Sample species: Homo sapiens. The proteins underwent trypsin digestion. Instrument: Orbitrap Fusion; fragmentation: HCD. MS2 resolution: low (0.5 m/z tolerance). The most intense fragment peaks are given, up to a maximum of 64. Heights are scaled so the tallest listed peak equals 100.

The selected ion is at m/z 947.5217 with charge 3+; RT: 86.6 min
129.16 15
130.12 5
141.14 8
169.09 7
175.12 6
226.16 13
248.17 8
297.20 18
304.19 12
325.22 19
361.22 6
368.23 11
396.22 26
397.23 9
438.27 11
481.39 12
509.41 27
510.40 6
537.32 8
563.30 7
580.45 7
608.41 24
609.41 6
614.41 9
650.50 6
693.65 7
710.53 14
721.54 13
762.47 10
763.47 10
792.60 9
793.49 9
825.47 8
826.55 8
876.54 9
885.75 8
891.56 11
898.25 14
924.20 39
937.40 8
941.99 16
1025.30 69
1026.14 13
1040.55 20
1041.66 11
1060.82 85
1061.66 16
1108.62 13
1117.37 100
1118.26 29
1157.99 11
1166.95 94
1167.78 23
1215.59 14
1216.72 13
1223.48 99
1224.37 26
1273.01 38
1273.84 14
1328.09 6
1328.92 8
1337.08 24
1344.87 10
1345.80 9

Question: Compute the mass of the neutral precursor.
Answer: 2839.543 Da = 3 × (m/z − 1.00728).

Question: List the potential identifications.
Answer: APQVLVLAPTRELANQVSKDFSDITK, secure

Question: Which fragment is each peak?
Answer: 129.16: y1-H2O | 141.14: a2 | 169.09: b2 | 248.17: y2 | 297.20: b3 | 361.22: y3 | 368.23: a4 | 396.22: b4 | 397.23: b4 M+1 | 481.39: a5 | 509.41: b5 | 510.40: b5 M+1 | 563.30: y5 | 580.45: a6 | 608.41: b6 | 609.41: b6 M+1 | 710.53: y6 | 721.54: b7 | 792.60: b8 | 825.47: y7 | 891.56: y24^3 | 924.20: y25^3 | 1025.30: y18^2 | 1040.55: y9 | 1041.66: y9 M+1 | 1060.82: y19^2 | 1117.37: y20^2 | 1166.95: y21^2 | 1223.48: y22^2 | 1273.01: y23^2 | 1337.08: y24^2

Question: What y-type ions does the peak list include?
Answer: y2, y3, y5, y6, y7, y9, y18, y19, y20, y21, y22, y23, y24 and y25.